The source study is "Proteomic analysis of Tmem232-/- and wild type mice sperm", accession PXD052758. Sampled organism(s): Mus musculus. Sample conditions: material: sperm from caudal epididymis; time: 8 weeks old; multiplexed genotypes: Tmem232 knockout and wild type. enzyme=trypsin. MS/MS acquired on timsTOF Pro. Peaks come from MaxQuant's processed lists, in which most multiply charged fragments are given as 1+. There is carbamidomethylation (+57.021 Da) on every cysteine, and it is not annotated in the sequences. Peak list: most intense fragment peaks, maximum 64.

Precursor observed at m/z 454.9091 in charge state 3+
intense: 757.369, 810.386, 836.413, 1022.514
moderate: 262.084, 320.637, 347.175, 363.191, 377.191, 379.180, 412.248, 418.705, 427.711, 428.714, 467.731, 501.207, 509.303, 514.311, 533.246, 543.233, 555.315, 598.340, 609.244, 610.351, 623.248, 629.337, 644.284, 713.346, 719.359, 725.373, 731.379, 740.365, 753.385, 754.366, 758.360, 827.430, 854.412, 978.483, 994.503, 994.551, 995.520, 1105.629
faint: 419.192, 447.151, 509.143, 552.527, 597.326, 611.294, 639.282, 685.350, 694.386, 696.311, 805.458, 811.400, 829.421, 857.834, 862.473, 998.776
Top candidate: PCERPITPPAPK
Posterior probability: 65%
Peak identities: 377.191 b6++, 412.248 y4, 418.705 b7-H2O++, 419.192 b7-NH3++, 427.711 b7++, 467.731 b8-NH3++, 509.303 y5, 543.233 b4, 610.351 y6, 623.248 b5-NH3, 836.413 b7-H2O, 854.412 b7, 1105.629 y10